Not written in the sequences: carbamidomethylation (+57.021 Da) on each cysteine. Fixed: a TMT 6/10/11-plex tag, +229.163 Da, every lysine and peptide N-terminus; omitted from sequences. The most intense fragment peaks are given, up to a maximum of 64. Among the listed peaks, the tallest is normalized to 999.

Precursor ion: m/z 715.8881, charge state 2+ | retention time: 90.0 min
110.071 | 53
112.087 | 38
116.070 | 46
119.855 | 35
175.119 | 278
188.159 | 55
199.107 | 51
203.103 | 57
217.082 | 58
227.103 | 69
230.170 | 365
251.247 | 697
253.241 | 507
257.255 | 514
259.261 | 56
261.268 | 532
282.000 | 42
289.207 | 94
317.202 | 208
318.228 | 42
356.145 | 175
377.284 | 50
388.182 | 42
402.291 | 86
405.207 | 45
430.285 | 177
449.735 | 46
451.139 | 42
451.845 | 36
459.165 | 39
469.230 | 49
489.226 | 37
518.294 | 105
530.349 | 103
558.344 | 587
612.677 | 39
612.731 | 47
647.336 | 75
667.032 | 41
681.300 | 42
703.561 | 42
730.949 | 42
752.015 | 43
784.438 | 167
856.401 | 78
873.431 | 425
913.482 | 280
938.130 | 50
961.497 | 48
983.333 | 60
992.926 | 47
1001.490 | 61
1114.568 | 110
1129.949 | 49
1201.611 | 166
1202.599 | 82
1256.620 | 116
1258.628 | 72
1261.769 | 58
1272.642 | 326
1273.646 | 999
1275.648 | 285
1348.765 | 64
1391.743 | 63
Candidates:
  SLQPEEITER - very strong, 99%
Modified residues: only the fixed ones
Molecular formula: C58[13C]4H104N15[15N]O22
Theoretical neutral mass: 1429.7616 Da
Intensity explained: 38%
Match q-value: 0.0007
Neutral mass: 1429.762 Da
Residues whose order the peaks leave open: P4-E5, T8-E9
Peak labels:
558.34  b3
873.43  y7
230.17  cleaved tag
913.48  b6
175.12  y1
317.20  b1
430.29  b2
356.15  int. PEE
784.44  b5
1114.57  y9
518.29  y4
530.35  a3
289.21  a1
402.29  a2
856.40  y7-NH3
647.34  y5
1001.49  y8
469.23  int. PEEI
405.21  y3
388.18  y3-NH3
112.09  immonium R-NH3

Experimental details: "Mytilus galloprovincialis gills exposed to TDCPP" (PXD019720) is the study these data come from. Organism(s): Mytilus galloprovincialis. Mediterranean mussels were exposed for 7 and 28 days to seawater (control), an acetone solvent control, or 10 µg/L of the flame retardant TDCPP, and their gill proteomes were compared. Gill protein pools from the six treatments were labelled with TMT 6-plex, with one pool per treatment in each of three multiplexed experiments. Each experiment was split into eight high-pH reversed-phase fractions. The protease used was trypsin. Mass spectrometer used: LTQ Orbitrap Elite.